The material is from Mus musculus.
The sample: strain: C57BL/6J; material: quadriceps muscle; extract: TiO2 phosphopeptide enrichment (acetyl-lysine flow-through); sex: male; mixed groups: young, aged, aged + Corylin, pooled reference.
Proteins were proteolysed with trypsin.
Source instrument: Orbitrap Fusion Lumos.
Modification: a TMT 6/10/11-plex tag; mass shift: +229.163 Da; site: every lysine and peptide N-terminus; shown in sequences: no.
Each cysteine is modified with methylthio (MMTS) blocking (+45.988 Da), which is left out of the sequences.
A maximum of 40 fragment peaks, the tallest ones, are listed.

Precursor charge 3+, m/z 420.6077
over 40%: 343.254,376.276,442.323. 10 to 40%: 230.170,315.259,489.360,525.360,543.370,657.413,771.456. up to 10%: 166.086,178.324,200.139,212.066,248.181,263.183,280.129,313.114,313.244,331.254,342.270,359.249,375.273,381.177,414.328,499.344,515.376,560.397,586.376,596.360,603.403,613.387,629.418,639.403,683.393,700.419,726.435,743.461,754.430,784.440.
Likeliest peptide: IVTNNLK (98%)
Modified residues: only the fixed ones
Formula: C51[13C]8H104N12[15N]2O15
Theoretical neutral mass: 1258.8015 Da
Precursor mass error: -0.2 ppm
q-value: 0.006
Measured neutral mass: 1258.801 Da
Stretches of unproven order: none
Explained peaks:
230.170  cleaved tag
315.259  a_1
343.254  b_1
359.249  y_1-NH3
376.276  y_1
414.328  a_2
442.323  b_2
489.360  y_2
515.376  a_3
525.360  b_3-H2O
543.370  b_3
586.376  y_3-NH3
603.403  y_3
629.418  a_4
639.403  b_4-H2O
657.413  b_4
700.419  y_4-NH3
743.461  a_5
754.430  b_5-NH3
771.456  b_5